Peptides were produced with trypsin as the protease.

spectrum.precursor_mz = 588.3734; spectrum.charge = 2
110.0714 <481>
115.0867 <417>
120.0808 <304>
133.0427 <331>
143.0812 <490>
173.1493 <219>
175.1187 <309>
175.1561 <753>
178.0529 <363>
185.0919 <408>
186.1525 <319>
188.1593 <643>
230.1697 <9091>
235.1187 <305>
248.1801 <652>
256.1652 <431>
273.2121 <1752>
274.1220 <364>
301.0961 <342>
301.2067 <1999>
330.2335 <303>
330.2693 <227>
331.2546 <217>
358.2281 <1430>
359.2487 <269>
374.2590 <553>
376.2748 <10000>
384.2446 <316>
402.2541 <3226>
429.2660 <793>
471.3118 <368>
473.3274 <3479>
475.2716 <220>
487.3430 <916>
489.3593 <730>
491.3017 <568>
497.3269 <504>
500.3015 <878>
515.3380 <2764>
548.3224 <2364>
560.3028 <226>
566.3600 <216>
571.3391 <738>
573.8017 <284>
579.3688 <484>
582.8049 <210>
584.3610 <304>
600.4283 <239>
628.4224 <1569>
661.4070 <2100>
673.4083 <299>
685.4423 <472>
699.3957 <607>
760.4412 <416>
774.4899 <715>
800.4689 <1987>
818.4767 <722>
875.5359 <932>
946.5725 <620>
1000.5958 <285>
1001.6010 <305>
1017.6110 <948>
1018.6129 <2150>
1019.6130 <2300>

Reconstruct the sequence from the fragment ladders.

Given a precursor m/z of 588.3734 and a charge of 2+, the neutral mass equals 1174.732 Da.

Here is the y series, read from the C-terminus and starting from water plus a proton (19.018):
y1 376.2748: +357.2570 = K(+229.16)
y2 491.3017: +115.0269 = D
y3 548.3224: +57.0207 = G
y4 661.4070: +113.0846 = L/I
y5 774.4899: +113.0829 = L/I
y6 875.5359: +101.0460 = T
Remainder from the last y ion to MH+: 300.20 = A with the terminal +229.16

For the b series, read from the N-terminus and start from a proton (1.007):
b1 301.2067: +300.1994 = A with the terminal +229.16
b2 402.2541: +101.0474 = T
b3 515.3380: +113.0839 = L/I
b4 628.4224: +113.0844 = L/I
b5 685.4423: +57.0199 = G
b6 800.4689: +115.0266 = D
The gap from the last b ion to the whole peptide (MH+, less water) is 357.26, which corresponds to K(+229.16)

The matching sequence is (tmt)-ATILGDK(tmt), which has a calculated mass of 1174.733 Da. Note that the steps do not separate L from I.

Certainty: 0.99
Annotated peaks:
mz,ion
376.27,y1+
491.30,y2+
548.32,y3+
661.41,y4+
774.49,y5+
875.54,y6+
301.21,b1+
402.25,b2+
515.34,b3+
628.42,b4+
685.44,b5+
800.47,b6+
359.25,y1-NH3+
429.27,y6-H2O++
384.24,b2-H2O+
497.33,b3-H2O+
273.21,a1+
374.26,a2+
487.34,a3+
600.43,a4+
579.37,parent-H2O++
230.17,intact tag